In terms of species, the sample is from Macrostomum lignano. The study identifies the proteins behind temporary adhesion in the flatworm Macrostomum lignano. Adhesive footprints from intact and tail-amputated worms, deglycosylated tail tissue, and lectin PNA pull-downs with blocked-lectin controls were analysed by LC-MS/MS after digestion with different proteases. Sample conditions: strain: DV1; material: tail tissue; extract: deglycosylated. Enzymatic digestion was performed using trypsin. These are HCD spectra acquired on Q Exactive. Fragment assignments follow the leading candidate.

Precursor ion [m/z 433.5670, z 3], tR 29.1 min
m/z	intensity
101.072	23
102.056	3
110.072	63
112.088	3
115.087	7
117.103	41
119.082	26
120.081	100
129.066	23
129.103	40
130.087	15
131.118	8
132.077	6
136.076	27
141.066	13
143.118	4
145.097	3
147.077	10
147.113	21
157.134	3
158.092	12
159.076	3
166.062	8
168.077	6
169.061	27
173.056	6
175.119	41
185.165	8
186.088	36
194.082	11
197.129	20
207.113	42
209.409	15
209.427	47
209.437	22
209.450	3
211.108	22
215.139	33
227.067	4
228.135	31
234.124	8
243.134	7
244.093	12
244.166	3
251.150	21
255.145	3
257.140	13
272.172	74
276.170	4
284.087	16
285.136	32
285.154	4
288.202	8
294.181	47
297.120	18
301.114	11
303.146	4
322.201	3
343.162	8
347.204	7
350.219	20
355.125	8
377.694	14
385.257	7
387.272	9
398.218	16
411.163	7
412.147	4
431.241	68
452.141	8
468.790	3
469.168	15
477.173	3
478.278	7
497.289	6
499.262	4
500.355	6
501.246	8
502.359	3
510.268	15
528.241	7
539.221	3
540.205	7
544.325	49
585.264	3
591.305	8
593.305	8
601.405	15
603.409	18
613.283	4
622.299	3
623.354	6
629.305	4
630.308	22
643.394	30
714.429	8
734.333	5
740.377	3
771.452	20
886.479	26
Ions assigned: y1 = 147.113, y2 = 294.181, y3 = 431.241, y4 = 544.325, y5 = 643.394, y5^2 = 322.201, y6 = 714.429, y7 = 771.452, y8 = 886.479, b2 = 228.135, b3 = 285.154, b5 = 528.241, b6 = 585.264, y1-H2O = 129.103, y1-NH3 = 130.087, y2-H2O = 276.170, y9-NH3^2 = 499.262, y11-H2O^2 = 591.305, b2-NH3 = 211.108, int DGA = 244.093, int GQD = 301.114, int DGAV = 343.162, int VIH = 350.219, int IHF = 398.218, int VIHF = 497.289, immonium Q = 101.072, immonium H = 110.072, immonium F = 120.081
Best hit: VQGQDGAVIHFK
Reliability: secure
PTMs: none; Molecular formula: C58H91N17O17; Precursor mass error: +1.0 ppm; Share of listed intensity explained: 41%; Cleavages seen: 10 of 11; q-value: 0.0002; Measured neutral mass: 1297.679 Da; Order not shown by the fragments: V1-Q2